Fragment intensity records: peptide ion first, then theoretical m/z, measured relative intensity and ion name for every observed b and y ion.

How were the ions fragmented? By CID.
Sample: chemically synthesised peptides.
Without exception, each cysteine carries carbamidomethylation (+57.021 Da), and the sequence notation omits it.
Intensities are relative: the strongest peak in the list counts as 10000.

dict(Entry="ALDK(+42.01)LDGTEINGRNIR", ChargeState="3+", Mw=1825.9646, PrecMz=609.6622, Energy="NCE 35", moz=[185.128,292.176,300.155,365.209,421.751,428.724,470.261,486.273,536.797,565.307,583.345,622.821,679.363,698.372,755.393,764.416,821.929,856.441], intensity=[300,1000,700,200,300,6401,900,200,300,3101,1400,5400,3601,500,100,2300,10000,100], assignment=["b2","b5^2+","b3","y6^2+","y7^2+","b8^2+","b4","y8^2+","y9^2+","y10^2+","b5","y11^2+","y12^2+","b6","b7","y13^2+","y14^2+","b8"])

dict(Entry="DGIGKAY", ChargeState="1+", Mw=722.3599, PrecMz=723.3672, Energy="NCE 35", moz=[286.140,343.161,381.213,438.235,471.256,542.293,551.319,608.340], intensity=[700,1400,900,1700,3799,10000,500,8398], assignment=["b3","b4","y3","y4","b5","b6","y5","y6"])

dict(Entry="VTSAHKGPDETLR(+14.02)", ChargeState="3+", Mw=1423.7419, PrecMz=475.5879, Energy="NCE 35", moz=[201.123,341.188,372.698,401.209,403.266,447.227,465.256,532.309,533.786,569.304,612.820,663.344,801.410], intensity=[700,100,100,200,2000,500,400,400,1000,900,10000,2100,500], assignment=["b2","b7^2+","y6^2+","y7^2+","y3","b9^2+","y8^2+","y4","y9^2+","y10^2+","y11^2+","y12^2+","y7"])

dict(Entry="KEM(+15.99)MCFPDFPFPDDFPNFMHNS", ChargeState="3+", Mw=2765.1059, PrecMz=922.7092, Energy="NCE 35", moz=[348.629,357.152,423.682,470.690,488.192,497.216,528.203,536.221,554.729,601.738,612.243,635.261,650.264,660.769,696.251,723.798,734.304,749.304,772.325,782.830,829.838,843.320,846.356,856.364,887.352,913.878,940.373,960.886,962.404,993.425,1009.412,1035.938,1055.400,1066.434,1108.452,1115.953,1139.968,1202.468,1205.488,1223.479,1254.991,1274.017,1299.521,1319.513,1320.531,1446.589,1467.600,1564.653], intensity=[100,300,400,100,400,300,300,200,100,400,200,500,1300,10000,400,3000,400,600,600,8799,600,3899,4600,3799,2200,1100,500,2300,2900,1500,300,300,1600,400,900,300,500,4900,900,500,200,500,100,500,6001,3401,700,700], assignment=["b5^2+","y3","y7^2+","b7^2+","y4","y8^2+","b8^2+","b4","y9^2+","b9^2+","y10^2+","y5","b10^2+","y11^2+","b5","b11^2+","y12^2+","y6","b12^2+","y13^2+","b13^2+","b6","y7","y14^2+","b14^2+","y15^2+","b7","b15^2+","y16^2+","y8","b16^2+","y17^2+","b8","b17^2+","y9","y18^2+","b18^2+","b9","b19^2+","y10","y20^2+","b20^2+","b10","y21^2+","y11","b11","y12","y13"])

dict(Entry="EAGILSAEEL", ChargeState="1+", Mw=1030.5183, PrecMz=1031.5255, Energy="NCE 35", moz=[371.193,484.277,548.256,571.309,642.346,661.340,771.388,831.446,900.431], intensity=[400,500,1000,900,2100,2100,4900,1100,10000], assignment=["b4","b5","y5","b6","b7","y6","b8","y8","b9"])

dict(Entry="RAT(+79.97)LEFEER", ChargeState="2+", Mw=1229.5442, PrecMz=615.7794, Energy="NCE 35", moz=[175.119,228.146,304.162,355.161,409.160,433.204,502.210,522.244,537.729,580.273,651.286,709.315,798.355,822.399,927.397,1003.413,1056.440,1074.450], intensity=[400,1700,8198,300,900,600,200,500,200,3701,2300,2700,500,10000,4900,800,1200,400], assignment=["y1","b2","y2","y5^2+","b3","y3","y7^2+","b4","y8^2+","y4","b5","y5","b6","y6","b7","y7","b8","y8"])

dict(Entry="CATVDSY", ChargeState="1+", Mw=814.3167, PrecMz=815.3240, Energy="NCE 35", moz=[232.075,269.113,333.123,384.140,432.191,483.209,547.218,584.256,634.250], intensity=[532,319,2446,745,2446,1702,10000,2874,7764], assignment=["b2","y2","b3","y3","b4","y4","b5","y5","b6"])

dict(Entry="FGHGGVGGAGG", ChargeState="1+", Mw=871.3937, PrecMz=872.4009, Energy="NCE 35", moz=[342.156,399.178,456.199,474.231,531.252,555.267,612.289,668.311,669.310,740.347,797.369], intensity=[900,500,1300,200,1400,5498,1000,7798,2800,10000,3799], assignment=["b3","b4","b5","y7","y8","b6","b7","y9","b8","b9","b10"])

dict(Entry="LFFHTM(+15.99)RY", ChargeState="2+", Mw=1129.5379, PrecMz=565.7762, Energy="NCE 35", moz=[182.081,261.160,323.671,338.182,362.166,397.189,408.228,435.700,475.239,485.218,509.234,545.287,586.265,646.335,723.324,793.370,870.393,949.471,1017.461], intensity=[1200,2800,100,800,2400,100,700,10000,8599,2000,3201,2500,4800,800,4500,200,4500,1200,200], assignment=["y1","b2","b5^2+","y2","y5^2+","b6^2+","b3","y6^2+","b7^2+","y3","y7^2+","b4","y4","b5","y5","b6","y6","b7","y7"])

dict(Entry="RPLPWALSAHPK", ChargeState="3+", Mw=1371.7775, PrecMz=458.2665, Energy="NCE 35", moz=[147.113,226.634,232.653,244.166,254.161,270.150,325.692,326.692,361.211,362.211,367.245,381.224,417.753,452.262,464.298,503.777,539.294,560.319,565.317,608.846,613.843,650.377,652.378,721.414,723.415,834.498,909.494,992.568], intensity=[100,400,300,2000,2400,600,500,3999,4600,1700,1700,800,2700,4099,300,500,10000,1000,9902,100,200,2500,5601,6802,2400,400,200,200], assignment=["y1","y4^2+","b4^2+","y2","b2","y5^2+","b5^2+","y6^2+","b6^2+","y7^2+","b3","y3","b7^2+","y4","b4","y9^2+","y5","y10^2+","b10^2+","y11^2+","b11^2+","b5","y6","b6","y7","b7","y8","b9"])